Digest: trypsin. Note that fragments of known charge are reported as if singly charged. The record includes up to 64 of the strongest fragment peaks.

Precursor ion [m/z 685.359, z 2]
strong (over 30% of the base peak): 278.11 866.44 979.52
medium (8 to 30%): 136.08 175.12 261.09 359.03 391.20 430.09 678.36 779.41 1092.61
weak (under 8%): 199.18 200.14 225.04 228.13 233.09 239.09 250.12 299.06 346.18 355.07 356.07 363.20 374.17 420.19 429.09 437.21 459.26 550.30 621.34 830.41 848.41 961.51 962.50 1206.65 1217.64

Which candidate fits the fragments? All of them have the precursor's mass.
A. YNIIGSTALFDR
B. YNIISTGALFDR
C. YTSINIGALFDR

Chosen: B (YNIISTGALFDR). The matched b and y ions number 10 for A, 12 for B and 6 for C.

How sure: 99%
Annotated peaks: y1 (175.12), y3 (437.21), y4 (550.30), y5 (621.34), y6 (678.36), y7 (779.41), y8 (866.44), y9 (979.52), y10 (1092.61), y11 (1206.65), b2 (278.11), b3 (391.20), y3-NH3 (420.19), y9-H2O (961.51), y9-NH3 (962.50), b2-NH3 (261.09), b3-NH3 (374.17), a2 (250.12), a3 (363.20), internal-NI-CO (200.14), internal-NI (228.13), immonium Y (136.08)